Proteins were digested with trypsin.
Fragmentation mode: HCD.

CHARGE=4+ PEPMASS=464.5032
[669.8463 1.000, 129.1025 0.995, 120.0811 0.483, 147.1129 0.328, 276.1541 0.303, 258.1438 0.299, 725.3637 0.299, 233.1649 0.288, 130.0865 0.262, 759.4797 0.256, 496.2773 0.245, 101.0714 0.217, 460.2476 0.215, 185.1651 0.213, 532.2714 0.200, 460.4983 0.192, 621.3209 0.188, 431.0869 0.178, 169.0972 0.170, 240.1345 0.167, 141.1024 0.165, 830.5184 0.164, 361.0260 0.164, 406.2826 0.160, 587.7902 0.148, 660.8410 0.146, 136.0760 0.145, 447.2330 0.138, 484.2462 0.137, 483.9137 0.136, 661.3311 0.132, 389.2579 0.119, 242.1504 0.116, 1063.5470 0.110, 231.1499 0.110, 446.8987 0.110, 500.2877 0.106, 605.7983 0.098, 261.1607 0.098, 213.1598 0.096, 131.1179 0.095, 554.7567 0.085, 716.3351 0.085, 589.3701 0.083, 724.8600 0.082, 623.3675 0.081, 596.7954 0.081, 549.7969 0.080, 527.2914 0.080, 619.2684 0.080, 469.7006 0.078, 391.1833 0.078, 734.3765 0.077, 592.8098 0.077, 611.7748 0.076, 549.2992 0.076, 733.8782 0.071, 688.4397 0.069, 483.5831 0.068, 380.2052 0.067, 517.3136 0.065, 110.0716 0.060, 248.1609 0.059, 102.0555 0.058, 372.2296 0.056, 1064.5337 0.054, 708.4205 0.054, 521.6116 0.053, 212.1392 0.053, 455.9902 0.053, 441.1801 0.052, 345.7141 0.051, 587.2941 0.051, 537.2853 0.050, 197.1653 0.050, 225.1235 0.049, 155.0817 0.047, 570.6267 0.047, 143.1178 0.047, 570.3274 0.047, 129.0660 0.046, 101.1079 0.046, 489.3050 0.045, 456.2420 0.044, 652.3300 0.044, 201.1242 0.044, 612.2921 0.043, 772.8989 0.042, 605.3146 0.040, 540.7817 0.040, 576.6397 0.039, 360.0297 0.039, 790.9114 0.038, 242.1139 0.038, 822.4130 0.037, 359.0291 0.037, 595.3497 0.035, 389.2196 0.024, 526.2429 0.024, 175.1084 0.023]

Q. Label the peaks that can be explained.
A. 147.11 (y1), 276.15 (y2), 391.18 (y3), 619.27 (y5), 716.34 (y6), 549.30 (y9^2), 592.81 (y10^2), 621.32 (y11^2), 669.85 (y12^2), 446.90 (y12^3), 733.88 (y13^2), 389.26 (b3), 517.31 (b4), 570.33 (b10^2), 527.29 (b14^3), 129.10 (y1-18), 130.09 (y1-17), 258.14 (y2-18), 540.78 (y9-17^2), 660.84 (y12-18^2), 661.33 (y12-17^2), 724.86 (y13-18^2), 725.36 (y13-17^2), 372.23 (b3-17), 500.29 (b4-17), 101.11 (a1), 460.25 (precursor-17^4), 242.11 (int PGS), 389.22 (int FLQ), 441.18 (int PPMD), 623.37 (int PGSPRK), 101.07 (immonium Q), 102.06 (immonium E), 120.08 (immonium F), 447.23 (y12^3 M+1), 460.50 (precursor-17^4 M+1), 549.80 (y9^2 M+1), 734.38 (y13^2 M+1)

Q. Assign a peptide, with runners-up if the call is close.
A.
1) KFLQPGSPRKPPMDEK (firm)

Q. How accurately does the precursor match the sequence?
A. The theoretical m/z is 464.5028, which gives an error of +0.8 ppm.

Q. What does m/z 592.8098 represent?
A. The ion at m/z 592.8098 is y10^2, corresponding to the last 10 residues (SPRKPPMDEK), charge 2+.

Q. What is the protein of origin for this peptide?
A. Glutathione S-transferase A1 (GSTA1, P08263), residues 196 to 211 (not unique: other genes encoding it, 1).

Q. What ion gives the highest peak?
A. The peak at m/z 669.8463 is assigned to y12^2, which represents the last 12 residues (PGSPRKPPMDEK), charge 2+.